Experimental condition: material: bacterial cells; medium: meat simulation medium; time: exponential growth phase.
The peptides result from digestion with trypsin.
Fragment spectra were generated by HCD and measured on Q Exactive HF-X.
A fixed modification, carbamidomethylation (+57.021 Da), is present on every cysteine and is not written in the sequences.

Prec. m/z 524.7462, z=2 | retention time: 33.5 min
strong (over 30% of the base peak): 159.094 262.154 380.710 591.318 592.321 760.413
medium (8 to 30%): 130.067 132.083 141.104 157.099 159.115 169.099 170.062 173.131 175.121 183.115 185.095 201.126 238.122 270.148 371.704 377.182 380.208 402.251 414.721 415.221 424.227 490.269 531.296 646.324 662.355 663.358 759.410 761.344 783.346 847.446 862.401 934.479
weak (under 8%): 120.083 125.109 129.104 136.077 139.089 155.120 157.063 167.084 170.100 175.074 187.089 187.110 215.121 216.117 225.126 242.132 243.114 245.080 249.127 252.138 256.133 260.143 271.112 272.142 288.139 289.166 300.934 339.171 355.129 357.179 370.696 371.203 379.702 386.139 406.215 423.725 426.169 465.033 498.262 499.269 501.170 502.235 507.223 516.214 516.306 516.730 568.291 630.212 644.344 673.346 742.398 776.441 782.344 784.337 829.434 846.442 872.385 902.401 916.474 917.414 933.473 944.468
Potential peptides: {"WTDDEINR": "90%"}
Molecular formula: C44H65N13O17 | Calculated monoisotopic mass: 1047.4621 Da | Precursor error: +15.0 ppm | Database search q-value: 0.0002 | Order not shown by the fragments: none
Fragment assignments:
mz,ion
159.09,imm. W
862.40,y7
175.12,y1
646.32,y5
531.30,y4
402.25,y3
289.17,y2
260.14,a2
288.14,b2
272.14,y2-NH3